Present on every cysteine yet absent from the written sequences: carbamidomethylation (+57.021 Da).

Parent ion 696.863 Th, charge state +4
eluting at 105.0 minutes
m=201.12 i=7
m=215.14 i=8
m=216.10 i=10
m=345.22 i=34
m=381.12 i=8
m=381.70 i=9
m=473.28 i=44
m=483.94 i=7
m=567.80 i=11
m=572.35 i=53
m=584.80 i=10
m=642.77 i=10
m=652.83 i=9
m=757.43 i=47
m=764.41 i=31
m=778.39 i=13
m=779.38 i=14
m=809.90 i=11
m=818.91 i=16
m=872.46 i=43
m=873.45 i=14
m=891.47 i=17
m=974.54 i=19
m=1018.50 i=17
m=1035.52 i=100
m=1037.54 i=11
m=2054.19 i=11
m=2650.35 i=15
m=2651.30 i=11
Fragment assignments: 345.22 = y3; 473.28 = y4; 572.35 = y5; 757.43 = y7; 872.46 = y8; 1035.52 = y9; 201.12 = b2; 764.41 = b7; 974.54 = b9; 567.80 = b10²⁺; 818.91 = b15²⁺; 1018.50 = y9-NH3; 652.83 = b12-H2O²⁺; 809.90 = b15-H2O²⁺; 215.14 = int TI; 216.10 = int NT
Potential peptides:
* VTGLHQQPLCTSVNTIYDNAVQGLR, strong
Modified residues: only the fixed ones
Elemental formula: C119H194N36O39S
Monoisotopic mass: 2783.4025 Da
Share of listed intensity explained: 75%
Cleavages seen: 11 of 24
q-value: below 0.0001
Residues whose order the peaks leave open: V1-T2, G3-Q7, P8-L9, T11-T15, N19-A20, G23-R25

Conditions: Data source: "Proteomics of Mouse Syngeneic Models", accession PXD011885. Biological source: Mus musculus. Recorded for this sample: strain: RENCA; tumor type: renal cancer; extract: membrane-enriched fraction. Digestion: trypsin. MS instrument: Q Exactive | fragmentation: HCD.